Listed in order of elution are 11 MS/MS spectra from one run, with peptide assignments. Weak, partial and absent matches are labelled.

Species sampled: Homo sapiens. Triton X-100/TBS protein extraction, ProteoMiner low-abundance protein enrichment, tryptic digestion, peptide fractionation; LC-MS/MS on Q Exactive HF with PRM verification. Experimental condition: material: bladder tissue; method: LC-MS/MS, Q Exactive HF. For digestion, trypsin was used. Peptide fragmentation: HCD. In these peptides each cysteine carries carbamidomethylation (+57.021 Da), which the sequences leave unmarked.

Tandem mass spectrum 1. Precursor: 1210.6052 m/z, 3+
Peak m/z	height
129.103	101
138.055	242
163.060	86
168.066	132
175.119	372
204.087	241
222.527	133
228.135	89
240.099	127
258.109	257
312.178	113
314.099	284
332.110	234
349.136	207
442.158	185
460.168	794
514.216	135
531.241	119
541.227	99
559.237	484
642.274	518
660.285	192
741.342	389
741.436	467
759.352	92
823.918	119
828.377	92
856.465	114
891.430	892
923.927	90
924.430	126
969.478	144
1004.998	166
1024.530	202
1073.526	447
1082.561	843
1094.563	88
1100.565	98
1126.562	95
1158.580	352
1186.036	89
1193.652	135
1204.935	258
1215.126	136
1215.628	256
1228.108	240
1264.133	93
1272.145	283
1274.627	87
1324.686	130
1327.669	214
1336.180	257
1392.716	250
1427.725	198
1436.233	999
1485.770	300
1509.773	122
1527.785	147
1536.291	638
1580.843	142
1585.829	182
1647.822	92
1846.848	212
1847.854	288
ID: DSEQVTVSLQNLGIHAGAYHANLEPEDKTTVHR [99%]
Mods: none | Protein's organism: Homo sapiens | Observed mass: 3628.794 Da | Order taken from the database: D1-E3, G13-I14, G17-Y19, A21-N22, L23-E24, P25-E26, K28-V31
Fragment ions: 175.12 -> y1, 312.18 -> y2, 741.44 -> y6, 856.47 -> y7, 1082.56 -> y9, 1324.69 -> y11, 1509.77 -> y13, 823.92 -> y14^2+, 969.48 -> y17^2+, 1005.00 -> y18^2+, 1073.53 -> y19^2+, 1158.58 -> y21^2+, 1215.13 -> y22^2+, 1272.15 -> y23^2+, 1336.18 -> y24^2+, 1392.72 -> y25^2+, 1436.23 -> y26^2+, 1485.77 -> y27^2+, 1536.29 -> y28^2+, 1585.83 -> y29^2+, 332.11 -> b3, 460.17 -> b4, 559.24 -> b5, 660.29 -> b6, 759.35 -> b7, 1274.63 -> b24^2+, 1327.67 -> y24-17^2+, 1427.73 -> y26-17^2+, 1527.79 -> y28-17^2+, 314.10 -> b3-18, 442.16 -> b4-18, 541.23 -> b5-18, 642.27 -> b6-18, 741.34 -> b7-18, 828.38 -> b8-18, 531.24 -> a5, 1204.94 -> prec-17^3+, 228.14 -> QV internal, 240.10 -> EQ-18 internal, 258.11 -> EQ internal, 1215.63 -> y22^2+ 13C

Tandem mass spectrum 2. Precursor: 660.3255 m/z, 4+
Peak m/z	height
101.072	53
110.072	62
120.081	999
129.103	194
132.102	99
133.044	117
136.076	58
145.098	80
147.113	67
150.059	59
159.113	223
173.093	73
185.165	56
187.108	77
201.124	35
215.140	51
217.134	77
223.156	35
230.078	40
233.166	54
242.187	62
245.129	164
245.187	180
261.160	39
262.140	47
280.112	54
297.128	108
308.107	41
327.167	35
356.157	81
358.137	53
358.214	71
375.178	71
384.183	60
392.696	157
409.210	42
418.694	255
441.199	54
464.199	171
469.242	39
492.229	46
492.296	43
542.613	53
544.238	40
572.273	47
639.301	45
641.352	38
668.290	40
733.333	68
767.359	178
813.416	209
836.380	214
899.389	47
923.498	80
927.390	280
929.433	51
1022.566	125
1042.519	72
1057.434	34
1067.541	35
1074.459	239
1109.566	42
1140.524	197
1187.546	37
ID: SVNDQPSGNLPFLKPDDIQYFDK at M+1 [90%]
Mods: none | Protein's organism: Homo sapiens | Observed mass: 2637.273 Da (M+1 peak) | Order taken from the database: S1-V2, N3-Q5, P6-N9, P11-K14, P15-D17, I18-Q19
Fragment ions: 147.11 -> y1, 262.14 -> y2, 409.21 -> y3, 572.27 -> y4, 813.42 -> y6, 1140.52 -> y9, 542.61 -> y13^3+, 187.11 -> b2, 544.24 -> b5, 899.39 -> b9, 129.10 -> y1-18, 159.11 -> a2, 356.16 -> PSGN internal, 358.14 -> NDQ internal, 358.21 -> LPF internal, 441.20 -> PDDI internal, 469.24 -> PSGNL internal, 101.07 -> Imm-Q, 120.08 -> Imm-F, 136.08 -> Imm-Y

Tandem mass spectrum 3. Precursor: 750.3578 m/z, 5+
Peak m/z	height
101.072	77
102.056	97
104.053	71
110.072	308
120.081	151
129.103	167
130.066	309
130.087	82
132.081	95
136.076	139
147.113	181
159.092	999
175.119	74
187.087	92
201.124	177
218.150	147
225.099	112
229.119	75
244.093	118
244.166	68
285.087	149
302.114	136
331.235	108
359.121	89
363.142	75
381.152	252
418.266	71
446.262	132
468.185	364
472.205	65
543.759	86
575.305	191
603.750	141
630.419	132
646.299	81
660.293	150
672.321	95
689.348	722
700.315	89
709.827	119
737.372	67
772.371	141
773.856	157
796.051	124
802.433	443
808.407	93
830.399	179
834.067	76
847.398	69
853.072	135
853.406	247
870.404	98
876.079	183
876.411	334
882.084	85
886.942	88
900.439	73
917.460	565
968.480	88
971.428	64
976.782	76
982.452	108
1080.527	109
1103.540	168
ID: DQHSPGFGENHLVQLIYHQNAN(deam)GSWDLNEDLAK [50%] or DQHSPGFGENHLVQLIYHQNANGSWDLNEDLAK at M+1 [35%] or DQHSPGFGENHLVQLIYHQN(deam)ANGSWDLNEDLAK [10%]
Protein's organism: Homo sapiens | Observed mass: 3746.753 Da
Fragment ions for the first candidate: 147.11 -> y1, 218.15 -> y2, 331.24 -> y3, 446.26 -> y4, 575.31 -> y5, 689.35 -> y6, 802.43 -> y7, 917.46 -> y8, 1103.54 -> y9, 244.09 -> b2, 381.15 -> b3, 468.19 -> b4, 603.75 -> b11^2+, 660.29 -> b12^2+, 709.83 -> b13^2+, 773.86 -> b14^2+, 830.40 -> b15^2+, 886.94 -> b16^2+, 968.48 -> b17^2+, 772.37 -> b20^3+, 796.05 -> b21^3+, 853.41 -> b23^3+, 129.10 -> y1-18, 130.09 -> y1-17, 201.12 -> y2-17, 672.32 -> y6-17, 900.44 -> y8-17, 543.76 -> y9-17^2+, 363.14 -> b3-18, 225.10 -> HS internal, 229.12 -> DL internal, 302.11 -> WD internal, 359.12 -> NED internal, 472.21 -> DLNE internal, 101.07 -> Imm-Q, 102.06 -> Imm-E, 110.07 -> Imm-H, 120.08 -> Imm-F, 136.08 -> Imm-Y, 159.09 -> Imm-W

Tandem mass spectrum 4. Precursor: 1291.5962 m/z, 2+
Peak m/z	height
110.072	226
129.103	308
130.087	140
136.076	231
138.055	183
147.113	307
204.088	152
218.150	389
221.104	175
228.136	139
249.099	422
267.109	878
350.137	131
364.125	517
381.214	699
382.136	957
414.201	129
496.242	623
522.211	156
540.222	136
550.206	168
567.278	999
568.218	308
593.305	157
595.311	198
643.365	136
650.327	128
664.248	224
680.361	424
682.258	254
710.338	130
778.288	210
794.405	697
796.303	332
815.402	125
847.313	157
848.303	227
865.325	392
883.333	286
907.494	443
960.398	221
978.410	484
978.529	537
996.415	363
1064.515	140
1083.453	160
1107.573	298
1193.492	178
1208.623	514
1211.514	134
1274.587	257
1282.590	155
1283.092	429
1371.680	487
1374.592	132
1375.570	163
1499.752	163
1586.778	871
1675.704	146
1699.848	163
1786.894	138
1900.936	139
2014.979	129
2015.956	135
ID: EHDWNNSISQYTEALNIADYAK [99%]
Mods: none | Protein's organism: Homo sapiens | Observed mass: 2581.178 Da | Order taken from the database: E1-H2
Fragment ions: 147.11 -> y1, 218.15 -> y2, 381.21 -> y3, 496.24 -> y4, 567.28 -> y5, 680.36 -> y6, 794.41 -> y7, 907.49 -> y8, 978.53 -> y9, 1107.57 -> y10, 1208.62 -> y11, 1371.68 -> y12, 1499.75 -> y13, 1586.78 -> y14, 1699.85 -> y15, 1786.89 -> y16, 1900.94 -> y17, 2014.98 -> y18, 267.11 -> b2, 382.14 -> b3, 568.22 -> b4, 682.26 -> b5, 796.30 -> b6, 883.33 -> b7, 996.42 -> b8, 1083.45 -> b9, 1211.51 -> b10, 1374.59 -> b11, 1675.70 -> b14, 129.10 -> y1-18, 130.09 -> y1-17, 249.10 -> b2-18, 364.13 -> b3-18, 550.21 -> b4-18, 664.25 -> b5-18, 778.29 -> b6-18, 865.33 -> b7-18, 978.41 -> b8-18, 1193.49 -> b10-18, 540.22 -> a4, 1282.59 -> prec-18^2+, 1283.09 -> prec-17^2+, 228.14 -> LN internal, 350.14 -> ADY internal, 414.20 -> NIAD internal, 110.07 -> Imm-H, 136.08 -> Imm-Y

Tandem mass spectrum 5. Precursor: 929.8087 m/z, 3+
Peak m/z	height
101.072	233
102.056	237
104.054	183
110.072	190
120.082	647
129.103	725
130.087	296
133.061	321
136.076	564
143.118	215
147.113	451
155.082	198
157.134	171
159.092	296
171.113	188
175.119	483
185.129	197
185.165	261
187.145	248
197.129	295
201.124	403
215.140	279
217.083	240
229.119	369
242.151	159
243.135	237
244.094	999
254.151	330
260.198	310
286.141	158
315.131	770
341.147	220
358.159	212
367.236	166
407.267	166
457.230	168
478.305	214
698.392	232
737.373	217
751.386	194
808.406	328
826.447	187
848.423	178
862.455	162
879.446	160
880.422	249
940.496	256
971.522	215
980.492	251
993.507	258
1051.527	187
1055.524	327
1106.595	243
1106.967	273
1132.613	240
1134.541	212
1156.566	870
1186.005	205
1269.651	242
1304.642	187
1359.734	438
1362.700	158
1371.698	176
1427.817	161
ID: EVEVFKSEDALGLTITDNGAGYAFIK [99%]
Mods: none | Protein's organism: Homo sapiens | Observed mass: 2786.404 Da | Order taken from the database: E1-V2, F5-A10, L11-G12, L13-T14, G19-A20, G21-Y22
Fragment ions: 147.11 -> y1, 260.20 -> y2, 407.27 -> y3, 478.31 -> y4, 698.39 -> y6, 826.45 -> y8, 940.50 -> y9, 1055.52 -> y10, 1156.57 -> y11, 1269.65 -> y12, 229.12 -> b2, 358.16 -> b3, 457.23 -> b4, 1134.54 -> b10, 1304.64 -> b12, 129.10 -> y1-18, 130.09 -> y1-17, 102.06 -> a1, 201.12 -> a2, 242.15 -> ALG internal, 120.08 -> Imm-F, 136.08 -> Imm-Y

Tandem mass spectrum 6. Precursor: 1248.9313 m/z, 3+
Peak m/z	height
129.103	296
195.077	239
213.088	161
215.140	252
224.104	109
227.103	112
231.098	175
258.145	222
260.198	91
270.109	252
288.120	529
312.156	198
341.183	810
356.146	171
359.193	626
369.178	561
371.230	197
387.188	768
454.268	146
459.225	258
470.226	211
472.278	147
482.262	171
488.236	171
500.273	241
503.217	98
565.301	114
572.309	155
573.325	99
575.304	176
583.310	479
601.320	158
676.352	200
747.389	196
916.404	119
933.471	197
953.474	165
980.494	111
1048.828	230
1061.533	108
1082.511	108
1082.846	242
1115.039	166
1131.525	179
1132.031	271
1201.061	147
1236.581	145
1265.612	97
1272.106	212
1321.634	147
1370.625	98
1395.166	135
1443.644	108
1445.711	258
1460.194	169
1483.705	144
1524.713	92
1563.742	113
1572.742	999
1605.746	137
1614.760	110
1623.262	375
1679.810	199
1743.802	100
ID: ETGVITPEEFVAAGDHLVHHCPTWQWATGEELK [99%]
Mods: only the fixed ones | Protein's organism: Homo sapiens | Observed mass: 3743.772 Da | Order taken from the database: E1-T2, P7-E9, G14-D15, H16-H20, P22-W24, G29-E31, L32-K33
Fragment ions: 260.20 -> y2, 575.30 -> y5, 676.35 -> y6, 747.39 -> y7, 933.47 -> y8, 1061.53 -> y9, 1445.71 -> y12, 1605.75 -> y13, 1115.04 -> y18^2+, 1201.06 -> y20^2+, 1236.58 -> y21^2+, 1272.11 -> y22^2+, 1321.63 -> y23^2+, 1395.17 -> y24^2+, 1572.74 -> y27^2+, 1623.26 -> y28^2+, 1679.81 -> y29^2+, 231.10 -> b2, 288.12 -> b3, 387.19 -> b4, 500.27 -> b5, 601.32 -> b6, 129.10 -> y1-18, 371.23 -> y3-18, 1563.74 -> y27-18^2+, 1614.76 -> y28-17^2+, 213.09 -> b2-18, 270.11 -> b3-18, 369.18 -> b4-18, 482.26 -> b5-18, 583.31 -> b6-18, 359.19 -> a4, 472.28 -> a5, 573.33 -> a6, 215.14 -> IT internal, 227.10 -> PE internal, 258.15 -> TGV internal, 356.15 -> PEE internal, 503.22 -> PEEF internal

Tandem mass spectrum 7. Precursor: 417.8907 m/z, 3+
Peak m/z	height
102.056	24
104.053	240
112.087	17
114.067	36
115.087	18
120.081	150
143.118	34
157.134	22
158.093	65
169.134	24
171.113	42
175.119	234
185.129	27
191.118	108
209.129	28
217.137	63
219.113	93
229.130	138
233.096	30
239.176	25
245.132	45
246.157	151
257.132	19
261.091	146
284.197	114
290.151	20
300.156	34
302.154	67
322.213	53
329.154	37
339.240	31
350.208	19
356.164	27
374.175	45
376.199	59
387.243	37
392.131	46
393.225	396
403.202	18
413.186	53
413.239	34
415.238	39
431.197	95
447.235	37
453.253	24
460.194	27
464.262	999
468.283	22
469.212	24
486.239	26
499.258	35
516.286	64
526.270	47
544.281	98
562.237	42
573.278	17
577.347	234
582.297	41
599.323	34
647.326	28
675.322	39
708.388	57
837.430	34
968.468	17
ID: LGLMEMIAFAR [99%]
Mods: none | Protein's organism: Homo sapiens | Observed mass: 1250.650 Da | Order taken from the database: L1-G2
Fragment ions: 175.12 -> y1, 246.16 -> y2, 393.23 -> y3, 464.26 -> y4, 577.35 -> y5, 708.39 -> y6, 837.43 -> y7, 968.47 -> y8, 171.11 -> b2, 284.20 -> b3, 415.24 -> b4, 544.28 -> b5, 675.32 -> b6, 158.09 -> y1-17, 229.13 -> y2-17, 376.20 -> y3-17, 447.24 -> y4-17, 526.27 -> b5-18, 143.12 -> a2, 387.24 -> a4, 516.29 -> a5, 647.33 -> a6, 157.13 -> IA-28 internal, 185.13 -> IA internal, 191.12 -> AF-28 internal, 217.14 -> LM-28 internal, 219.11 -> AF internal, 233.10 -> ME-28 internal, 245.13 -> LM internal, 261.09 -> ME internal, 290.15 -> AFA internal, 302.15 -> GLM internal, 356.16 -> LME-18 internal, 374.18 -> LME internal, 392.13 -> MEM internal, 431.20 -> GLME internal, 102.06 -> Imm-E, 104.05 -> Imm-M, 112.09 -> Imm-R-17, 120.08 -> Imm-F

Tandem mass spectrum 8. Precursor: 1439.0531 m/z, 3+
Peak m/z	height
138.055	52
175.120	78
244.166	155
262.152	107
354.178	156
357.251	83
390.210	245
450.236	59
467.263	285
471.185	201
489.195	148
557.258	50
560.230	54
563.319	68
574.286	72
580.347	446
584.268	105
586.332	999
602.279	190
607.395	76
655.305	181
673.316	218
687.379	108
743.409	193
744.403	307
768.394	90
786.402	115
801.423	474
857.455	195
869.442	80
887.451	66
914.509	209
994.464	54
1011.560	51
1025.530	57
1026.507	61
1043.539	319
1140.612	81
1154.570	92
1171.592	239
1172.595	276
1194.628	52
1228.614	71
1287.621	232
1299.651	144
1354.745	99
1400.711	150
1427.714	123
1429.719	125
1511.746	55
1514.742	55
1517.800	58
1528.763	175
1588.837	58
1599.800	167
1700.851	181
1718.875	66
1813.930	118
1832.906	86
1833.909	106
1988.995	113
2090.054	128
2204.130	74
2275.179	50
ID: (ac)-QGQIIYNWQGAQSTQDEVAASAILTAQLDEELGGTPVQSR [90%]
Mods: acetylation on the N-terminus | Protein's organism: Homo sapiens | Observed mass: 4314.137 Da | Order taken from the database: Q1-I23, P36-V37
Fragment ions: 175.12 -> y1, 262.15 -> y2, 390.21 -> y3, 586.33 -> y5, 687.38 -> y6, 744.40 -> y7, 801.42 -> y8, 914.51 -> y9, 1172.60 -> y11, 1287.62 -> y12, 1400.71 -> y13, 1528.76 -> y14, 1599.80 -> y15, 1700.85 -> y16, 1813.93 -> y17, 1025.53 -> y10-18, 1511.75 -> y14-17
Probably co-isolated: SGTDGAIALTGVDEAYTLEEFQHLLPK, charge 2, m/z 1438.22; its peaks: 244.17 -> y2, 357.25 -> y3, 489.20 -> b6, 602.28 -> b7, 607.40 -> y5, 673.32 -> b8, 786.40 -> b9, 887.45 -> b10, 1011.56 -> y8, 1043.54 -> b12, 1140.61 -> y9, 1354.75 -> y11, 1517.80 -> y12, 1588.84 -> y13, 1832.91 -> y15, 1989.00 -> y17, 2090.05 -> y18

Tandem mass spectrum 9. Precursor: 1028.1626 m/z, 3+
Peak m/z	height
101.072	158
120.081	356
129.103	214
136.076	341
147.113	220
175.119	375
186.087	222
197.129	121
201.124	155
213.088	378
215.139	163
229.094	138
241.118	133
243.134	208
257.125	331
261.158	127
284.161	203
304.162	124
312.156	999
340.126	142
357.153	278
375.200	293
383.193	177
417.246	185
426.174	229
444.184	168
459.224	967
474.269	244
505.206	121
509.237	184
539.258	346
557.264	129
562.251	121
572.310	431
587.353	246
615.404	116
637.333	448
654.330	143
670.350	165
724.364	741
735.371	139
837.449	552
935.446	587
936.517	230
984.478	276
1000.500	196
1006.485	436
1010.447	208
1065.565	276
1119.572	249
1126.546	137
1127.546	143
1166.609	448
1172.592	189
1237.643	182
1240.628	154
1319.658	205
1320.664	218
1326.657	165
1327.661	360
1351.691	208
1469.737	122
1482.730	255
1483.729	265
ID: NNQSIIFENNQADLENATEVLSGYLER at M+1 [80%] or none of these [20%]
Observed mass: 3081.466 Da (M+1 peak)
Fragment ions: 175.12 -> y1, 304.16 -> y2, 417.25 -> y3, 637.33 -> y5, 724.36 -> y6, 837.45 -> y7, 936.52 -> y8, 1065.57 -> y9, 1166.61 -> y10, 1237.64 -> y11, 1351.69 -> y12, 1319.66 -> y23^2+, 229.09 -> b2, 357.15 -> b3, 444.18 -> b4, 557.26 -> b5, 670.35 -> b6, 340.13 -> b3-17, 426.17 -> b4-18, 539.26 -> b5-18, 505.21 -> FENN internal, 101.07 -> Imm-Q, 120.08 -> Imm-F, 136.08 -> Imm-Y

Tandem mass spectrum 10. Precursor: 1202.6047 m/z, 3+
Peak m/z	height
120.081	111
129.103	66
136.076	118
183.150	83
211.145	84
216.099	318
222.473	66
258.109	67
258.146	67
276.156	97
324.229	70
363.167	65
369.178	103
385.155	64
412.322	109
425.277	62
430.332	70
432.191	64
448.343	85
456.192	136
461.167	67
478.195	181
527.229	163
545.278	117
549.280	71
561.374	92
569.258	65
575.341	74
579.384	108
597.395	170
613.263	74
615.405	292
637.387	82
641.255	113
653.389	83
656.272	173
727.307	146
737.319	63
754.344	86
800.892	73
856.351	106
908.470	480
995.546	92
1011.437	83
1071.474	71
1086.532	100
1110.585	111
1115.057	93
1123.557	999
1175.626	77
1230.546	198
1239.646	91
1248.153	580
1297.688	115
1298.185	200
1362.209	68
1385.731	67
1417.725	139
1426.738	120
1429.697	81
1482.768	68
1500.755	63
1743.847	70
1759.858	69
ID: TNFDYLQEVPILTLDVNEDFKDKYESLVEK at M+1 [90%]
Mods: none | Protein's organism: Homo sapiens | Observed mass: 3604.792 Da (M+1 peak) | Order taken from the database: T1-N2, P10-L12, T13-V16, N17-E18, F20-D22, K23-E25, S26-V28, E29-K30
Fragment ions: 276.16 -> y2, 575.34 -> y5, 995.55 -> y8, 1385.73 -> y11, 1500.76 -> y12, 1743.85 -> y14, 1086.53 -> y18^2+, 1248.15 -> y21^2+, 1297.69 -> y22^2+, 1362.21 -> y23^2+, 1482.77 -> y25^2+, 216.10 -> b2, 363.17 -> b3, 478.20 -> b4, 641.26 -> b5, 754.34 -> b6, 1011.44 -> b8, 129.10 -> y1-18, 258.15 -> y2-18, 1239.65 -> y21-17^2+, 1417.73 -> y24-17^2+, 461.17 -> b4-17, 737.32 -> b6-17, 613.26 -> a5, 324.23 -> PIL internal, 425.28 -> PILT internal, 653.39 -> PILTLD internal, 120.08 -> Imm-F, 136.08 -> Imm-Y, 1298.19 -> y22^2+ 13C

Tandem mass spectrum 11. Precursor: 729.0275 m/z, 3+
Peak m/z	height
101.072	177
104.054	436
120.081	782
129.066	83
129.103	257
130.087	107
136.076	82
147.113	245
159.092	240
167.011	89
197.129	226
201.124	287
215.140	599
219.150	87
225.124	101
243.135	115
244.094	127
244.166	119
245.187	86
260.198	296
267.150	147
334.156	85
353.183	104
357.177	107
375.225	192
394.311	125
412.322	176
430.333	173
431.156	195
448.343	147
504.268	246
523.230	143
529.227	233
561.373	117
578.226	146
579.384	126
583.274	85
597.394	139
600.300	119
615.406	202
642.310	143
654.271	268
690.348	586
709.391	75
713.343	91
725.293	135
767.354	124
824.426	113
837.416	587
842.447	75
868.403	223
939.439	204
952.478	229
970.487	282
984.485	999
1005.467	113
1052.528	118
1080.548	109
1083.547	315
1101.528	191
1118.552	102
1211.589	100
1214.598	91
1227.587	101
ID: EIQDKLDQMVFFWEDIK at M+1 [90%]
Mods: none | Protein's organism: Homo sapiens | Observed mass: 2184.061 Da (M+1 peak) | Order taken from the database: E1-I2, Q3-Q8
Fragment ions: 147.11 -> y1, 260.20 -> y2, 375.23 -> y3, 504.27 -> y4, 690.35 -> y5, 837.42 -> y6, 984.49 -> y7, 1083.55 -> y8, 1214.60 -> y9, 243.14 -> b2, 970.49 -> b8, 1101.53 -> b9, 129.10 -> y1-18, 130.09 -> y1-17, 225.12 -> b2-18, 353.18 -> b3-18, 709.39 -> b6-18, 952.48 -> b8-18, 215.14 -> a2, 244.09 -> QD internal, 334.16 -> FW internal, 357.18 -> IQD internal, 431.16 -> WED internal, 578.23 -> FWED internal, 101.07 -> Imm-Q, 104.05 -> Imm-M, 120.08 -> Imm-F, 159.09 -> Imm-W